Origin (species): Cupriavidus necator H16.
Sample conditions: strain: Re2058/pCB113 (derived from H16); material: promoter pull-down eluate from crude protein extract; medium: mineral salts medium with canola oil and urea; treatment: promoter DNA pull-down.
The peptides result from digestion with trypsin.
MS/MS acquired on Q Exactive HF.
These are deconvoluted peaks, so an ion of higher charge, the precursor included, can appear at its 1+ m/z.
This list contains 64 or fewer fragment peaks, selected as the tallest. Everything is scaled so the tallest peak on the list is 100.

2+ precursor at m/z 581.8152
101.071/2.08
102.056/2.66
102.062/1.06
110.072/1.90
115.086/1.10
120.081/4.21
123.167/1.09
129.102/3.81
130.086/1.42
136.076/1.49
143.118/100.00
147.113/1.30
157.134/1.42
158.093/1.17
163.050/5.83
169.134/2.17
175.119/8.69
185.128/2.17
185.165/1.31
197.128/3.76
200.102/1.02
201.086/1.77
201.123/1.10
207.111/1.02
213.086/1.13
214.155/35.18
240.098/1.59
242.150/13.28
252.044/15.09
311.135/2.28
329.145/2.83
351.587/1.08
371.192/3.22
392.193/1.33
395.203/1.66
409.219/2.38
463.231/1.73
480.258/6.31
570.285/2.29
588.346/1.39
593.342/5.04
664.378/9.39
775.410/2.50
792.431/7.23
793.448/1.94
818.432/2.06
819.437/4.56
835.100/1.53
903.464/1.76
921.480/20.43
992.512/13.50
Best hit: (+57.02)-LAEQAIASFR - good, 85%
Matched intensity: 81%
Protein match: DUF541 domain-containing protein (H16_A2977, Q0K7G8)
Organism: Cupriavidus necator
Neutral mass: 1161.616 Da
Residues whose order the peaks leave open: S8-F9
Labelled peaks: 101.071 immonium Q, 102.056 immonium E, 120.081 immonium F, 143.118 a1, 157.134 AI-CO internal, 158.093 y1-NH3, 175.119 y1, 185.128 AI internal, 200.102 QA internal, 201.086 AE internal, 214.155 a2, 242.150 b2, 311.135 AEQ-H2O internal, 329.145 AEQ internal, 371.192 b3, 392.193 y3-NH3, 409.219 y3, 463.231 y4-NH3, 480.258 y4, 570.285 b5, 593.342 y5, 664.378 y6, 775.410 y7-NH3, 792.431 y7, 903.464 y8-H2O, 921.480 y8, 992.512 y9